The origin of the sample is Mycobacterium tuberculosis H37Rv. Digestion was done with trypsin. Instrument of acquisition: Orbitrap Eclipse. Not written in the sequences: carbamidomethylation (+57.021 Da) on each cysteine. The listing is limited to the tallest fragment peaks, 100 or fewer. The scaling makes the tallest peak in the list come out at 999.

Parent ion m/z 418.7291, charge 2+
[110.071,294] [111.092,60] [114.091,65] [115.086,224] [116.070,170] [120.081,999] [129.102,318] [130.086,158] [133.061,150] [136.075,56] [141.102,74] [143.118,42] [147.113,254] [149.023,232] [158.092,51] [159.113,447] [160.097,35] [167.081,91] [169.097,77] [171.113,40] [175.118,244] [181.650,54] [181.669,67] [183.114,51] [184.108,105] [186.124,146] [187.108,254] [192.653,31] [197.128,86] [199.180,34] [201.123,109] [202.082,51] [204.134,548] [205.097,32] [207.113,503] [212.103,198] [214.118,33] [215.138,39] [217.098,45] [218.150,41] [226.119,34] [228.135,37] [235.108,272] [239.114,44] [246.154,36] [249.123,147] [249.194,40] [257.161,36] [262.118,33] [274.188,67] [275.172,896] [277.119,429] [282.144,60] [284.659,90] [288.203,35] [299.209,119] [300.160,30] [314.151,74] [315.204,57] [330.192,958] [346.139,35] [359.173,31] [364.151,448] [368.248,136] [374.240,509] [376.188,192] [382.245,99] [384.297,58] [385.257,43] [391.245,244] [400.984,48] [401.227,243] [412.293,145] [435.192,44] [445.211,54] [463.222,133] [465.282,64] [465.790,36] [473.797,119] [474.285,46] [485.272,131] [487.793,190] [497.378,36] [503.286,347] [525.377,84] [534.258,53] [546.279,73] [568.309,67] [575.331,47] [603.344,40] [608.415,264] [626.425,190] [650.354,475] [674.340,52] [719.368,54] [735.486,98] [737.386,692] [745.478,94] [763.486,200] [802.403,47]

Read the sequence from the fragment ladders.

The 2+ precursor at m/z 418.7291 corresponds to a neutral mass of 835.444 Da.

y series (read from the C-terminus; start 19.018, water plus a proton):
y1 147.113: +128.095 = K
y2 204.134: +57.021 = G
y3 275.172: +71.038 = A
y4 374.240: +99.068 = V
y5 503.286: +129.046 = E
y6 650.354: +147.068 = F
y7 737.386: +87.032 = S
The gap from the last y ion to the whole peptide (MH+) is 99.06, which corresponds to V

Starting from a proton (1.007), the b series reads from the N-terminus:
b2 187.108: +186.101 = a gap that may be S + V (this step gives no order)
b4 463.222: +276.114 = a gap that may be E + F (this step gives no order)

The spectrum is assigned to VSFEVAGK, calculated mass 835.444 Da.

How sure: almost certain, 99%
Peaks accounted for: Imm-F at 120.081; y3 at 275.172; y7 at 737.386; y2 at 204.134; y4 at 374.240; y6 at 650.354; internal SFE at 364.151; a2 at 159.113; y5 at 503.286; y1-H2O at 129.102; y1 at 147.113; b2 at 187.108; internal FEV at 376.188; y1-NH3 at 130.086; y2-H2O at 186.124; b4 at 463.222; y5-H2O at 485.272; b2-H2O at 169.097; y7-H2O at 719.368; b4-H2O at 445.211; internal VAG at 228.135; y3-H2O at 257.161; internal SFE-H2O at 346.139